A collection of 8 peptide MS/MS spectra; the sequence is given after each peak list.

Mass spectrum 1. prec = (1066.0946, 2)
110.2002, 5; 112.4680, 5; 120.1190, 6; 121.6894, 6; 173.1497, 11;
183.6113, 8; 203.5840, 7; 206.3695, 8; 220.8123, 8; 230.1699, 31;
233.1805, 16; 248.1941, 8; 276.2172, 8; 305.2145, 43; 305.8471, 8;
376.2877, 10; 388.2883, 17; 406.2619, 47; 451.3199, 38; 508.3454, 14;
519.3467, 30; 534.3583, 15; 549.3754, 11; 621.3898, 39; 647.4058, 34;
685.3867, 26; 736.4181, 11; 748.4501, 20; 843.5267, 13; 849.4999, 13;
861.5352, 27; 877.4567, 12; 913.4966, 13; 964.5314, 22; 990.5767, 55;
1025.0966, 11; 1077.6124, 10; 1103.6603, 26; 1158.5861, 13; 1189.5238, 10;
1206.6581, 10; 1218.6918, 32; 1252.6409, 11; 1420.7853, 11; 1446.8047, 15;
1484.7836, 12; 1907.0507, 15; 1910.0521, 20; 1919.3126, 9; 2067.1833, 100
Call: [TMTpro]-TLQTLEIDLDSM[Oxidation]K[TMTpro] 0.99
Residues the ladder does not order: L9-D10, S11-M12
Marked peaks: 305.2145 = cleaved tag, 406.2619 = b1, 451.3199 = y1, 519.3467 = b2, 534.3583 = y2-CH4SO, 621.3898 = y3-CH4SO, 647.4058 = b3, 685.3867 = y3, 736.4181 = y4-CH4SO, 748.4501 = b4, 843.5267 = b5-H2O, 849.4999 = y5-CH4SO, 861.5352 = b5, 913.4966 = y5, 964.5314 = y6-CH4SO, 990.5767 = b6, 1077.6124 = y7-CH4SO, 1103.6603 = b7, 1206.6581 = y8-CH4SO, 1218.6918 = b8, 1252.6409 = y8-H2O, 1420.7853 = y10-CH4SO, 1446.8047 = b10, 1484.7836 = y10

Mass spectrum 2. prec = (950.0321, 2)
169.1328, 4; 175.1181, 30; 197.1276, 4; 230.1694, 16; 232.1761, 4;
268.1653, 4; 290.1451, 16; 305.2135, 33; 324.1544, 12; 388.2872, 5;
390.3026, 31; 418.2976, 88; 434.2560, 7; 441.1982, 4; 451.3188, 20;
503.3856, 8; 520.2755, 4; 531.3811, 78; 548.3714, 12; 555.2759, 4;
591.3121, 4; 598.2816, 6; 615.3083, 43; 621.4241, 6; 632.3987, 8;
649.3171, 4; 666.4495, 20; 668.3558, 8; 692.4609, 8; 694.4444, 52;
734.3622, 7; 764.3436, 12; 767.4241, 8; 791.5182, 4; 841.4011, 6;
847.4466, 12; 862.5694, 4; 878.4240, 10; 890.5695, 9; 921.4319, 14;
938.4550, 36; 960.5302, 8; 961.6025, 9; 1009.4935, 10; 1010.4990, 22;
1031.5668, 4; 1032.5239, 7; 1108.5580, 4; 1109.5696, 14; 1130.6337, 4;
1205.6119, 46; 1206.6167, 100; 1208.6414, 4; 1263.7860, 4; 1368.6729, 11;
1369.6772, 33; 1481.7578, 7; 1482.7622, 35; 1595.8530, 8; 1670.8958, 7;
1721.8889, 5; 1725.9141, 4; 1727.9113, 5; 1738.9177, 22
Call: [TMTpro]-LLYPVAPPEPVEDR 0.99
Residues the ladder does not order: P8-E9, P10-E12
Marked peaks: 169.1328 = int. PV-CO, 175.1181 = y1, 197.1276 = int. PV, 268.1653 = int. PVA, 290.1451 = y2, 305.2135 = cleaved tag, 324.1544 = int. PPE, 390.3026 = a1, 418.2976 = b1, 441.1982 = int. PVED, 503.3856 = a2, 520.2755 = int. PPEPV, 531.3811 = b2, 591.3121 = int. PVAPPE, 598.2816 = y5-NH3, 615.3083 = y5, 649.3171 = int. PPEPVE, 666.4495 = a3, 694.4444 = b3, 841.4011 = y7, 862.5694 = a5, 890.5695 = b5, 921.4319 = y8-NH3, 938.4550 = y8, 961.6025 = b6, 1009.4935 = y9, 1108.5580 = y10, 1205.6119 = y11, 1368.6729 = y12, 1481.7578 = y13

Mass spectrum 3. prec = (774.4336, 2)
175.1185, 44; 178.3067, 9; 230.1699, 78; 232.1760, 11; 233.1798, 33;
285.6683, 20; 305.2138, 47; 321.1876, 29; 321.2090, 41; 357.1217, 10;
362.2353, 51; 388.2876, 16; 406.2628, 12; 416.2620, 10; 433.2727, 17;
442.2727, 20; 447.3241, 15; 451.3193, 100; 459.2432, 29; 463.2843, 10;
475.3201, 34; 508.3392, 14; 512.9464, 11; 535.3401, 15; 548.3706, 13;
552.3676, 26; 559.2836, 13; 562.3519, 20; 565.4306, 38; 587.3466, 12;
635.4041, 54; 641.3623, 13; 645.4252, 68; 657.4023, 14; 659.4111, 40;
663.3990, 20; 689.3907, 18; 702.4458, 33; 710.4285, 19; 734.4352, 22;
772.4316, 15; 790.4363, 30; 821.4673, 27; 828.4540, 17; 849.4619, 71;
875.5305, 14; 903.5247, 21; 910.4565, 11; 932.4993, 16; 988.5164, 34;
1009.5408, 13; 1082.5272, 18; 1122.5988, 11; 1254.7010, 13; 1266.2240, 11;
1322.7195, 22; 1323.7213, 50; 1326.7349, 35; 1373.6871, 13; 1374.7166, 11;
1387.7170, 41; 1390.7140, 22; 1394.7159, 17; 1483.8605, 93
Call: [TMTpro]-GLSTADM[Oxidation]TK[TMTpro] 0.99
Residues the ladder does not order: none
Marked peaks: 305.2138 = cleaved tag, 362.2353 = b1, 447.3241 = a2, 451.3193 = y1, 475.3201 = b2, 535.3401 = y2-NH3, 552.3676 = y2, 562.3519 = b3, 635.4041 = a4, 663.3990 = b4, 734.4352 = b5, 821.4673 = a6, 849.4619 = b6, 932.4993 = b7-CH4SO, 1009.5408 = y7-CH4SO

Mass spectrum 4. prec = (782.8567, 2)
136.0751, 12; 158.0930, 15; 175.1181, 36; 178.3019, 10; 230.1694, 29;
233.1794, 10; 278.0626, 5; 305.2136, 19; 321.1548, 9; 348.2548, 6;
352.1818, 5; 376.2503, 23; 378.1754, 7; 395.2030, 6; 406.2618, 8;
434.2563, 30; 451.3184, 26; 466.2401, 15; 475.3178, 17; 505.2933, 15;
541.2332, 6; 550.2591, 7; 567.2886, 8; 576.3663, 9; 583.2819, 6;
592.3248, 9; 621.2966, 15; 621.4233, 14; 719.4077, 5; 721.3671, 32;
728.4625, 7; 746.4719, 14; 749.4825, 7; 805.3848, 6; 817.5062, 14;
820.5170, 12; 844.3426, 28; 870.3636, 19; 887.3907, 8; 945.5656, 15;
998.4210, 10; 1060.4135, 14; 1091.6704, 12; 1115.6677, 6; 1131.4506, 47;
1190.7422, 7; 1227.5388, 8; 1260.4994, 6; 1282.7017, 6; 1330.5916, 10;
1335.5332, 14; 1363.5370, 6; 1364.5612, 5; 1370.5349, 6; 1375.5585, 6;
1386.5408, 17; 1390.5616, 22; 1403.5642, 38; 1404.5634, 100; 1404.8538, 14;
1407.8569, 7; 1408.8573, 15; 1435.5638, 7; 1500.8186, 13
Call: [+304.2071]-EASEC[+45.9877]QTAGYR 0.90
Marked peaks: 136.0751 = immonium Y, 158.0930 = y1-NH3, 175.1181 = y1, 305.2136 = cleaved tag, 321.1548 = y2-NH3, 378.1754 = y3-NH3, 395.2030 = y3, 406.2618 = a1, 434.2563 = b1, 466.2401 = y4, 505.2933 = b2, 550.2591 = y5-NH3, 567.2886 = y5, 592.3248 = b3, 721.3671 = b4, 844.3426 = y7, 870.3636 = b5, 998.4210 = b6, 1060.4135 = y9, 1131.4506 = y10, 1227.5388 = b9

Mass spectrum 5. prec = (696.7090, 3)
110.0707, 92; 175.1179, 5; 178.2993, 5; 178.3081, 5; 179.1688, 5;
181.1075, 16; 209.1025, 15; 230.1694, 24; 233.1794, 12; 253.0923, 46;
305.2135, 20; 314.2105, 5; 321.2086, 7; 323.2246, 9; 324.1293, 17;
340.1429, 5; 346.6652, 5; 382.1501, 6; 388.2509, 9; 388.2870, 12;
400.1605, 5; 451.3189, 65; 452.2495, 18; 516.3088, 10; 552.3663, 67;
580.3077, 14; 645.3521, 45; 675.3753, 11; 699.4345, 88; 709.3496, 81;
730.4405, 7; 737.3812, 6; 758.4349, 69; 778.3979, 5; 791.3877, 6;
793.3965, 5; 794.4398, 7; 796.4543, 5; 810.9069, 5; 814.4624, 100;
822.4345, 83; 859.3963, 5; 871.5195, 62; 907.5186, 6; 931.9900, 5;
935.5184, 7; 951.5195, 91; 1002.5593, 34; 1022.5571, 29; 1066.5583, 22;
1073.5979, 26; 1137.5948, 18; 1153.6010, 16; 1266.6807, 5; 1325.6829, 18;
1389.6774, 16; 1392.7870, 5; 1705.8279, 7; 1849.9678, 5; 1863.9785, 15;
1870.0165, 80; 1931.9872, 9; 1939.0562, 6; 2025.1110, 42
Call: [TMTpro]-M[Oxidation]QELLMAHDFTK[TMTpro] 0.99
Residues the ladder does not order: none
Marked peaks: 110.0707 = immonium H, 181.1075 = int. AH-CO, 209.1025 = int. AH, 253.0923 = int. HD, 305.2135 = cleaved tag, 324.1293 = int. AHD, 340.1429 = int. MAH, 400.1605 = int. HDF, 451.3189 = y1, 452.2495 = b1, 516.3088 = b2-CH4SO, 552.3663 = y2, 580.3077 = b2, 645.3521 = b3-CH4SO, 675.3753 = precursor-CH4SO+++, 699.4345 = y3, 709.3496 = b3, 758.4349 = b4-CH4SO, 794.4398 = a4, 796.4543 = y4-H2O, 814.4624 = y4, 822.4345 = b4, 871.5195 = b5-CH4SO, 907.5186 = a5, 935.5184 = b5, 951.5195 = y5, 1002.5593 = b6-CH4SO, 1022.5571 = y6, 1066.5583 = b6, 1073.5979 = b7-CH4SO, 1137.5948 = b7, 1153.6010 = y7, 1266.6807 = y8, 1325.6829 = b9-CH4SO, 1389.6774 = b9

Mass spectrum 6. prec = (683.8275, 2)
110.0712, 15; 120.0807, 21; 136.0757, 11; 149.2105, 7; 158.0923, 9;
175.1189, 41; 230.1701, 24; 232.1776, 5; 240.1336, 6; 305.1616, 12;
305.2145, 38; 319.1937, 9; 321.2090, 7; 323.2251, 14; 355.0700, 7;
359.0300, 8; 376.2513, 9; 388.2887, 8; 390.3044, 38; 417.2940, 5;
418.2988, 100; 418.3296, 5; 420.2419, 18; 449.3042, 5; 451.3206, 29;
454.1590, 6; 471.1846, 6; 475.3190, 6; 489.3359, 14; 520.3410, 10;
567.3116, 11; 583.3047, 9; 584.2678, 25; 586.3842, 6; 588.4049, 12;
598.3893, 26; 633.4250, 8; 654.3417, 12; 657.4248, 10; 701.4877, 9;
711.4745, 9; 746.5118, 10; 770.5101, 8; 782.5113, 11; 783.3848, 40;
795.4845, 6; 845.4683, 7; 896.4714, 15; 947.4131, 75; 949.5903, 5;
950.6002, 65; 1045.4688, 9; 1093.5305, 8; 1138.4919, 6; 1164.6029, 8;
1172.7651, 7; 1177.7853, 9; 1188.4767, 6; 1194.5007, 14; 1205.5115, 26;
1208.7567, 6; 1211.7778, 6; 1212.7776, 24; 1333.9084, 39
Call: [+304.2071]-DYAELC[+45.9877]FR 0.90
Marked peaks: 120.0807 = immonium F, 136.0757 = immonium Y, 158.0923 = y1-NH3, 175.1189 = y1, 305.1616 = y2-NH3, 305.2145 = cleaved tag, 420.2419 = b1, 454.1590 = y3-NH3, 471.1846 = y3, 583.3047 = b2, 584.2678 = y4, 654.3417 = b3, 783.3848 = b4, 896.4714 = b5, 947.4131 = y7, 1045.4688 = b6

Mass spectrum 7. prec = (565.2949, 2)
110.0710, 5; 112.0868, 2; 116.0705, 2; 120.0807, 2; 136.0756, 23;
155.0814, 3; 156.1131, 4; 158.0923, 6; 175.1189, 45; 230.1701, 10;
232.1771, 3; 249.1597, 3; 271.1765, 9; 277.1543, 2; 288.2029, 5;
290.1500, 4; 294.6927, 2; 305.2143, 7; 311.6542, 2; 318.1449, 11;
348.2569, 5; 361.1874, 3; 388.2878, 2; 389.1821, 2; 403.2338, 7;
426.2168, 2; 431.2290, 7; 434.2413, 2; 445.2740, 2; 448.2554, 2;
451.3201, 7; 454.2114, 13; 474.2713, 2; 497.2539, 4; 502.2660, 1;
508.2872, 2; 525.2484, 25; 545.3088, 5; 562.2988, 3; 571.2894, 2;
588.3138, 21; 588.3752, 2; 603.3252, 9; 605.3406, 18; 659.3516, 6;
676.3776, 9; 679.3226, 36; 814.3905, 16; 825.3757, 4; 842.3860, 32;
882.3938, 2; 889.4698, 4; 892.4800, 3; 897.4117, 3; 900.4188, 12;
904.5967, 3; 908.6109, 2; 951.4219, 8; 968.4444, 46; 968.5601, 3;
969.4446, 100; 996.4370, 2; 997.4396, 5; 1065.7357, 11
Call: [+304.2071]-C[+45.9877]APGYIR 0.90
Marked peaks: 112.0868 = immonium R-NH3, 136.0756 = immonium Y, 155.0814 = int. PG, 158.0923 = y1-NH3, 175.1189 = y1, 249.1597 = int. YI-CO, 271.1765 = y2-NH3, 277.1543 = int. YI, 288.2029 = y2, 305.2143 = cleaved tag, 318.1449 = int. PGY, 389.1821 = int. APGY, 426.2168 = a1, 431.2290 = int. PGYI, 434.2413 = y3-NH3, 454.2114 = b1, 497.2539 = a2, 508.2872 = y4, 525.2484 = b2, 588.3138 = y5-NH3, 605.3406 = y5, 659.3516 = y6-NH3, 676.3776 = y6, 679.3226 = b4, 814.3905 = a5, 842.3860 = b5

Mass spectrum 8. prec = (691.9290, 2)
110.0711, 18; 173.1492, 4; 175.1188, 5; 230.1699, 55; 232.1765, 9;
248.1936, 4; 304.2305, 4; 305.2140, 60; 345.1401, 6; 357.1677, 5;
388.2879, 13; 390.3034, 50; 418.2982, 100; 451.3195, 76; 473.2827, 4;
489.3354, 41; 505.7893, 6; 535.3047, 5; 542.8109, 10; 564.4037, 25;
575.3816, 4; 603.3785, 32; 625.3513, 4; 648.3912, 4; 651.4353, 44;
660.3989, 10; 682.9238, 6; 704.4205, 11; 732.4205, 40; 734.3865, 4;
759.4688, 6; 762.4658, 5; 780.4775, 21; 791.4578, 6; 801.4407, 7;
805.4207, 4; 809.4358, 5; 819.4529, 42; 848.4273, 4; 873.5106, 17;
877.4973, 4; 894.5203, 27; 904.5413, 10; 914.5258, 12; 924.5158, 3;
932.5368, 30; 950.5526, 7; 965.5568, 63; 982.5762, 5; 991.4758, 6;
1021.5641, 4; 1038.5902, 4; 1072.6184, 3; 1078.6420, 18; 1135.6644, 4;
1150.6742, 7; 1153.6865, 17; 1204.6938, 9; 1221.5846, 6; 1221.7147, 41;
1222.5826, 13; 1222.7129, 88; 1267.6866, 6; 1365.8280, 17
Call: [TMTpro]-IANESLK[TMTpro] 0.99
Residues the ladder does not order: none
Marked peaks: 305.2140 = cleaved tag, 390.3034 = a1, 418.2982 = b1, 451.3195 = y1, 489.3354 = b2, 564.4037 = y2, 575.3816 = a3, 603.3785 = b3, 651.4353 = y3, 682.9238 = precursor-H2O++, 704.4205 = a4, 732.4205 = b4, 762.4658 = y4-H2O, 780.4775 = y4, 791.4578 = a5, 801.4407 = b5-H2O, 819.4529 = b5, 877.4973 = y5-NH3, 894.5203 = y5, 904.5413 = a6, 914.5258 = b6-H2O, 932.5368 = b6, 965.5568 = y6

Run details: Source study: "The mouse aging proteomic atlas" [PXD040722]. Source species: Mus musculus. Proteolysis: trypsin. Measurements were performed with Orbitrap Fusion Lumos as the instrument.